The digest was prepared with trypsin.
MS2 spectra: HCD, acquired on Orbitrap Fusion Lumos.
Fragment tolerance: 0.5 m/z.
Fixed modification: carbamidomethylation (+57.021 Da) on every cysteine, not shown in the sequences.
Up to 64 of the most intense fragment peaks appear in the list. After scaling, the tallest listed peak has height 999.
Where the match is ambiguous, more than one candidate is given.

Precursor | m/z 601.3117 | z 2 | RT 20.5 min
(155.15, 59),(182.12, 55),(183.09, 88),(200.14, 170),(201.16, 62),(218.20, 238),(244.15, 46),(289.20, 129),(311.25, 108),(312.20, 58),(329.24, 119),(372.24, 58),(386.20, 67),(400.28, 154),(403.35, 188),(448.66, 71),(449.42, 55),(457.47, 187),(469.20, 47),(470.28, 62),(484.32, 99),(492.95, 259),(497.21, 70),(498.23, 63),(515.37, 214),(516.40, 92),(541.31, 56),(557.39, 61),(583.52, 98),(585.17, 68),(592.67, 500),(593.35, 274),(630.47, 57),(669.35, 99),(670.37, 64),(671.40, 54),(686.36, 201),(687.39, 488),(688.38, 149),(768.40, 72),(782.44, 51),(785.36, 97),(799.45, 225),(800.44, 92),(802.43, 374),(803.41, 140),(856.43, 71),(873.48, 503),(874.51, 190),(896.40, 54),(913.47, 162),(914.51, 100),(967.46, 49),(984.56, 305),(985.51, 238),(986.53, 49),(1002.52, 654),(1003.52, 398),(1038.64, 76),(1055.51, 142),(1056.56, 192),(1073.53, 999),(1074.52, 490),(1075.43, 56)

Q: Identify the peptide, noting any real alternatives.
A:
- KAEADGNINAAK: firm

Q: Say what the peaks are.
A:
218.20  y2+
289.20  y3+
403.35  y4+
630.47  y6+
687.39  y7+
802.43  y8+
873.48  y9+
1002.52  y10+
1073.53  y11+
200.14  b2+
329.24  b3+
400.28  b4+
515.37  b5+
686.36  b7+
799.45  b8+
913.47  b9+
457.47  b9++
984.56  b10+
1055.51  b11+
386.20  y4-NH3+
785.36  y8-NH3+
856.43  y9-NH3+
1056.56  y11-NH3+
182.12  b2-H2O+
183.09  b2-NH3+
311.25  b3-H2O+
497.21  b5-H2O+
669.35  b7-NH3+
782.44  b8-NH3+
896.40  b9-NH3+
967.46  b10-NH3+
1038.64  b11-NH3+
372.24  a4+
492.95  b10++ or y10-H2O++
592.67  precursor-H2O++
688.38  y7+ 13C
800.44  b8+ 13C
803.41  y8+ 13C
874.51  y9+ 13C
914.51  b9+ 13C
1003.52  y10+ 13C
1074.52  y11+ 13C

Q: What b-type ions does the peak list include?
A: b2, b3, b4, b5, b7, b8, b9, b10 and b11.

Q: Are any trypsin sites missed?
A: It contains 1, located after K1.